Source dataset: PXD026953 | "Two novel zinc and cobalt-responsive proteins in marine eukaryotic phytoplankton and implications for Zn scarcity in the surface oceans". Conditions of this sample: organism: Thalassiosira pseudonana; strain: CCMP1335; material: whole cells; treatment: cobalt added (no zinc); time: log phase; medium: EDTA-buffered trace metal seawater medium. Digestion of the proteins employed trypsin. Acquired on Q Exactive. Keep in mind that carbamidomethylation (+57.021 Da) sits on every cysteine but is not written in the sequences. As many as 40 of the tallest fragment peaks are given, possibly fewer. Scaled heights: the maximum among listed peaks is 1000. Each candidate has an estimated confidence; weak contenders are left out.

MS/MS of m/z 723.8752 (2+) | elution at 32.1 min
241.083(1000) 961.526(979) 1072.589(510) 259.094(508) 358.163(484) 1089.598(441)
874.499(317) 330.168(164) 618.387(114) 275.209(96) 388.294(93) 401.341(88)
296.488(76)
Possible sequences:
1. (ac)-SEVQSGQATEIKK - 0.99
Mods: acetylation on the N-terminus
Calculated monoisotopic mass: 1445.7362 Da
Backbone bonds with an ion: 7 of 12
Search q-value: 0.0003
From protein: Nitrate/nitrite transporter (NRT1, B8BXN3)
Location: 2-14
Precursor neutral mass: 1445.736 Da
Peak labels: b_2-18 241.083, y_9 961.526, b_2 259.094, b_3 358.163, y_10 1089.598, y_8 874.499, a_3 330.168, y_5 618.387, y_2 275.209, y_3 388.294